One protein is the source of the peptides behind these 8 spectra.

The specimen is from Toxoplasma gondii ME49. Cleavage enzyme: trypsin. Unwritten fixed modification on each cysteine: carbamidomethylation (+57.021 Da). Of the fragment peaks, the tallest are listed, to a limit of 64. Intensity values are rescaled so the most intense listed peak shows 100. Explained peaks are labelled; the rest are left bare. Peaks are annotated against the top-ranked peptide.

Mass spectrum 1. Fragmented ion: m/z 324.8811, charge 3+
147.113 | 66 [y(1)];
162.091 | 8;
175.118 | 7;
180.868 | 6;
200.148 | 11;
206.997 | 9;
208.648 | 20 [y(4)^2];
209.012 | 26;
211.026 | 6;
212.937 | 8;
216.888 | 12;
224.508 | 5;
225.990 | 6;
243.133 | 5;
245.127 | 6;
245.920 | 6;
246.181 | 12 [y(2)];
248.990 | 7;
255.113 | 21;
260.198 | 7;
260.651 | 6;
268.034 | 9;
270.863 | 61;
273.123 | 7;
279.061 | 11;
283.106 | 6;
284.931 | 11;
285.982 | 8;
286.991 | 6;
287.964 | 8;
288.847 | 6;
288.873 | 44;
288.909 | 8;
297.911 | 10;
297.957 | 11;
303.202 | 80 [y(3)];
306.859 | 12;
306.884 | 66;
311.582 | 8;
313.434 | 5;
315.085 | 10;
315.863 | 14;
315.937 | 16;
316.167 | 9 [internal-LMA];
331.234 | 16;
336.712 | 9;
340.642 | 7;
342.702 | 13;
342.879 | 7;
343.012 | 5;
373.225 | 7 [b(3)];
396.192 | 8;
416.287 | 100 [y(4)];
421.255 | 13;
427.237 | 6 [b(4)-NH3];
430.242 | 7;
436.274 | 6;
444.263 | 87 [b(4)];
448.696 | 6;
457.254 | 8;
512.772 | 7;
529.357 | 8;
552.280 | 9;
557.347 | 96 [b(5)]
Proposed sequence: KLMALLGVK - 99%

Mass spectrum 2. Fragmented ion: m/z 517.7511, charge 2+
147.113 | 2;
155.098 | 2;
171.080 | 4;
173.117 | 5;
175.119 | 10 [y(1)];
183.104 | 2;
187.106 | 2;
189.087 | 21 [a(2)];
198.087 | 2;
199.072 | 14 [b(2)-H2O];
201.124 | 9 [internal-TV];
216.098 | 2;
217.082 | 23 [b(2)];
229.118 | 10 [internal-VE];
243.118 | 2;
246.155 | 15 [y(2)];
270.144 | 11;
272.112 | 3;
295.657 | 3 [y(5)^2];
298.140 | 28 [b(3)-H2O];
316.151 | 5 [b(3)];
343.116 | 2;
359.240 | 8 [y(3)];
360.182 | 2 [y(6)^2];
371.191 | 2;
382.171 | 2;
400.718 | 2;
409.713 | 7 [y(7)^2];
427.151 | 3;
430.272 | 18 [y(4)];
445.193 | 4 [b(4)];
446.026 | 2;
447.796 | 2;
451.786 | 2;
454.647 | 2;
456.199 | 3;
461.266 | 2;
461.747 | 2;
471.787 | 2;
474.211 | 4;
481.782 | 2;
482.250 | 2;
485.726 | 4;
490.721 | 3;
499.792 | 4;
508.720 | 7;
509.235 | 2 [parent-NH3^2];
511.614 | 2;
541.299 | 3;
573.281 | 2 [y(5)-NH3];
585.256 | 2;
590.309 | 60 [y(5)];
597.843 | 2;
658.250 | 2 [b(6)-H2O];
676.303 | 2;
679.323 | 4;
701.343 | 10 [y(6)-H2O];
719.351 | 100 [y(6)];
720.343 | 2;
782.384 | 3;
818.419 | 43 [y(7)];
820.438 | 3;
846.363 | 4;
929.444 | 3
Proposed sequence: DTVECAIAR - 99%

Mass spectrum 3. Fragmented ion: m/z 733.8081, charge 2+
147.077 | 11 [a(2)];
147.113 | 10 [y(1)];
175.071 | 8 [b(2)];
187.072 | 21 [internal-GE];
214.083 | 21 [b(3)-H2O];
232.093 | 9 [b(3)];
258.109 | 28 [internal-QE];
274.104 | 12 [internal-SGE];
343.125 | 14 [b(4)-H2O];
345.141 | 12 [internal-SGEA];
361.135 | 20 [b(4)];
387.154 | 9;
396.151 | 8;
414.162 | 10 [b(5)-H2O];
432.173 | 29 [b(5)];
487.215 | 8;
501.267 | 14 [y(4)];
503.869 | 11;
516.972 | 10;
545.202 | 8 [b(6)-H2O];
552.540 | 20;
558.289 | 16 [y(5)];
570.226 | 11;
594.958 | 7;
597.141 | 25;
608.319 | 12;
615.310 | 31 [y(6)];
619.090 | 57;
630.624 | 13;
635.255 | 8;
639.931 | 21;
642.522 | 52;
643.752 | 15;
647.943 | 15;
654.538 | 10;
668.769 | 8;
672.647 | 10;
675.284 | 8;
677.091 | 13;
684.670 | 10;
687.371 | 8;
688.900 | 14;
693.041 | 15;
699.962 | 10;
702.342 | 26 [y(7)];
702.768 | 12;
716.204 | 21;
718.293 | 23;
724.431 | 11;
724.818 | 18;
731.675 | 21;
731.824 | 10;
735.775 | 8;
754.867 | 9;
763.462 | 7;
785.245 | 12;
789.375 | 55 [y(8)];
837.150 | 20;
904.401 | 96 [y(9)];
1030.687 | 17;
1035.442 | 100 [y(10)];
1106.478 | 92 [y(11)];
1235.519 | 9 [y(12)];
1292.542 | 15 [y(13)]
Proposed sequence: SSGEAMDSSGGPQEK - 99%

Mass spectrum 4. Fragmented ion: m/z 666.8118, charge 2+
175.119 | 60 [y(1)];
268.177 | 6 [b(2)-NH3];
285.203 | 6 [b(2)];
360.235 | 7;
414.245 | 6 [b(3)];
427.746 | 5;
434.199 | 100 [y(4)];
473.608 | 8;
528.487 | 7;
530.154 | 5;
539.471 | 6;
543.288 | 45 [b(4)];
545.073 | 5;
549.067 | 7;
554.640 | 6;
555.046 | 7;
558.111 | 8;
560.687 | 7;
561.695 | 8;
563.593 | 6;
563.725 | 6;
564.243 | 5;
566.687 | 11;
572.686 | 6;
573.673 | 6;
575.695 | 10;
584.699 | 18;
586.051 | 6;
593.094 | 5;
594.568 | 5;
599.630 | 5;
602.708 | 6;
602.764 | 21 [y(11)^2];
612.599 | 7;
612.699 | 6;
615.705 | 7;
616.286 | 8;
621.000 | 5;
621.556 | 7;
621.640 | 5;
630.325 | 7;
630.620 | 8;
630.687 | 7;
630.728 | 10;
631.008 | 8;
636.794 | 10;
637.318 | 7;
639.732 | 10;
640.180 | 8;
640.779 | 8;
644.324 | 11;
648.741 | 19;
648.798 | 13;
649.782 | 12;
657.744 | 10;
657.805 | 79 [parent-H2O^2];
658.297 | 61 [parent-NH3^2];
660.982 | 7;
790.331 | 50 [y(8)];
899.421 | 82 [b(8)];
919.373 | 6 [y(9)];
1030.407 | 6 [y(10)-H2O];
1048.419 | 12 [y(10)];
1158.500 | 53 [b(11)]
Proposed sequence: KREEPGSDSGDR - 99%

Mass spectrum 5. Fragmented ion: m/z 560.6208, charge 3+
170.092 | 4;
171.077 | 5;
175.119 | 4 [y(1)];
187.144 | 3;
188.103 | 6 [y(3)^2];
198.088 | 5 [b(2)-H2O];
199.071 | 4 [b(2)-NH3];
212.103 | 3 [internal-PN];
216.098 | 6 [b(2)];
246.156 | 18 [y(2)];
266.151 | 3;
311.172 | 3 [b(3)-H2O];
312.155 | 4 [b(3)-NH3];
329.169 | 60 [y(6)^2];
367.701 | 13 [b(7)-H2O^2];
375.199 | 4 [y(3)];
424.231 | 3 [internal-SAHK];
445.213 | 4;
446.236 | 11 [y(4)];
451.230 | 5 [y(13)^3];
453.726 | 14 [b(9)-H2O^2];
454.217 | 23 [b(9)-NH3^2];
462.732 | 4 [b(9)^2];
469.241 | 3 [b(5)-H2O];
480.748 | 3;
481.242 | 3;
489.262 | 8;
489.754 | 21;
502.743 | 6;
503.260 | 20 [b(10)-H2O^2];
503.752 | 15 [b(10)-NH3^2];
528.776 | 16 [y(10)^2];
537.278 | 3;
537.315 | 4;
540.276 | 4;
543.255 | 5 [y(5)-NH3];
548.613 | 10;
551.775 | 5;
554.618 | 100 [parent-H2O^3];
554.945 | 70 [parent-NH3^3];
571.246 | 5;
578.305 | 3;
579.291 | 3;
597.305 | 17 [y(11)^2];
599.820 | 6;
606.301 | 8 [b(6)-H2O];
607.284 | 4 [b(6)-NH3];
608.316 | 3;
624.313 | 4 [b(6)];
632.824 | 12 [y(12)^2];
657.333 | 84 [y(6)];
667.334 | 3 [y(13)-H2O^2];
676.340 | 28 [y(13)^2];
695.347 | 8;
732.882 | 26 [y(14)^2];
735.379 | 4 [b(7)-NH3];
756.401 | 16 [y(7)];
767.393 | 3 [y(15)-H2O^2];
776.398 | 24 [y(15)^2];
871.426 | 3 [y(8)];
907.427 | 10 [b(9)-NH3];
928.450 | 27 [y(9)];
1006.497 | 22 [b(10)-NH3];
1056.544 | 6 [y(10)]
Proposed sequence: QSLSAHKGDVPNAEAR - 99%

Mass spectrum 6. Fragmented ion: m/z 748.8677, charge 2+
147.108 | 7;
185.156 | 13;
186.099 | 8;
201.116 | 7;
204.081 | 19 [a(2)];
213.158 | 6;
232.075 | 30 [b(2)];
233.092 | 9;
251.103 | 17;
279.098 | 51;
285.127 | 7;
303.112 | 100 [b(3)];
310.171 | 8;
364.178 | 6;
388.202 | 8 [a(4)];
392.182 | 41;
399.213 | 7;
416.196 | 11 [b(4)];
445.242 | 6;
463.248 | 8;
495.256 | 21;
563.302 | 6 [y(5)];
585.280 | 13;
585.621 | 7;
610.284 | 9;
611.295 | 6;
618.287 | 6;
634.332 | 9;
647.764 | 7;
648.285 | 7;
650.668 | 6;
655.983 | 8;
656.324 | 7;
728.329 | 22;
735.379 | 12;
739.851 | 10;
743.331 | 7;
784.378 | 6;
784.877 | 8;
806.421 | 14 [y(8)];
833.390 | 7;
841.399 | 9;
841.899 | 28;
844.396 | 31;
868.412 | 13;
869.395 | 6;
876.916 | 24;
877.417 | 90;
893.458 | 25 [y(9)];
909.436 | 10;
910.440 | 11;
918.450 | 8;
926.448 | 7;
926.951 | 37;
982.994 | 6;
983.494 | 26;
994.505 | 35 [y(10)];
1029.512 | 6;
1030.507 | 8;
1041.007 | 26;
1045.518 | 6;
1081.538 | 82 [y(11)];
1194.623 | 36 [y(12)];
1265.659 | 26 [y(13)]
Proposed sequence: CAALSTSATASESLK - 99%

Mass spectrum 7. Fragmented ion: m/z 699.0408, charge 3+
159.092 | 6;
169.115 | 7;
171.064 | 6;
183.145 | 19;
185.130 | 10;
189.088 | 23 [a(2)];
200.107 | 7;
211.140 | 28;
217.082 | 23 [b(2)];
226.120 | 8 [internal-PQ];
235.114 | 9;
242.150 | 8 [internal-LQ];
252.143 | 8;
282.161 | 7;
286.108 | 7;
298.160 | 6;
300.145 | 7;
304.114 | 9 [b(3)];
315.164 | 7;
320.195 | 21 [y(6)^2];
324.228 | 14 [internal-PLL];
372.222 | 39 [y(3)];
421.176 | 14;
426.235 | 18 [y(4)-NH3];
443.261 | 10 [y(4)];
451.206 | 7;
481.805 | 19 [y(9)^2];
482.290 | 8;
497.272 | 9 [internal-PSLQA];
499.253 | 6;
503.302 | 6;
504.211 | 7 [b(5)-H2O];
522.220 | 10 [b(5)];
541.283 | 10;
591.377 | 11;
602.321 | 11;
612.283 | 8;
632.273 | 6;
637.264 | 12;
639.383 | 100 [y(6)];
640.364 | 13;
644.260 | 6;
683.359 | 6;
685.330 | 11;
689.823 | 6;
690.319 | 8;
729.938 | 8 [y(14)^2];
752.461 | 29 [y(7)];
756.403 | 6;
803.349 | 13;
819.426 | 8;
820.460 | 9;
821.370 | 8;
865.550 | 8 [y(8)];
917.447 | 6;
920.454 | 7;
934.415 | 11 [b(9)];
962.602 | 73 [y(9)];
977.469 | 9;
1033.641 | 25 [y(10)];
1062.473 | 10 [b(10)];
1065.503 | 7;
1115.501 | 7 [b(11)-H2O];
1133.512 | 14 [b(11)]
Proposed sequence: SESFADPSLQAPLLPVAPQK - 99%

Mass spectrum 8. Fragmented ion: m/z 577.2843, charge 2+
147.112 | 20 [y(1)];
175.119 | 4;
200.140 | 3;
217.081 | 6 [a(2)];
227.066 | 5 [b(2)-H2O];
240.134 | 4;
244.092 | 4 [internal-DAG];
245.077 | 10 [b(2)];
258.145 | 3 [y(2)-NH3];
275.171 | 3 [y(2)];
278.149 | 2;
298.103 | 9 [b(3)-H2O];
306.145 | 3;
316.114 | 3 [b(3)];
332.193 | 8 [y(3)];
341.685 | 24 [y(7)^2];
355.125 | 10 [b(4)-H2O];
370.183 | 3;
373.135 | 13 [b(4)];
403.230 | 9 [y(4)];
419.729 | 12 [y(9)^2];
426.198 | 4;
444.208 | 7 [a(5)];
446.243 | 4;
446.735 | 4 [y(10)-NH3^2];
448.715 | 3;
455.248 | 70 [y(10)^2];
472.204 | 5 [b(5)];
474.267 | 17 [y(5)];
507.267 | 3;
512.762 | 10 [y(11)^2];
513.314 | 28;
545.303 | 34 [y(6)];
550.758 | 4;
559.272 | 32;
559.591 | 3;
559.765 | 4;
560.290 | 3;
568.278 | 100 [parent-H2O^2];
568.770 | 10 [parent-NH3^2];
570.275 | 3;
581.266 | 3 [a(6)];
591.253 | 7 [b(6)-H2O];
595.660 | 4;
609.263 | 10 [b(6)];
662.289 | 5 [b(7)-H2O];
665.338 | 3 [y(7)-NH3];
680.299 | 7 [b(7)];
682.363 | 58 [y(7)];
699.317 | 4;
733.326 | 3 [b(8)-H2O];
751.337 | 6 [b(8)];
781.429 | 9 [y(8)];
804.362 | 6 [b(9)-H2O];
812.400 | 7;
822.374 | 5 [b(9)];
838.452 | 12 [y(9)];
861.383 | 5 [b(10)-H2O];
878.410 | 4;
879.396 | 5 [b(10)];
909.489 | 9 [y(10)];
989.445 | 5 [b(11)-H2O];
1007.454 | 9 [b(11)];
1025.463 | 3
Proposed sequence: EDAGVHAAAGQK - 99%

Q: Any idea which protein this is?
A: Uncharacterized protein (TGME49_245560, S8G005).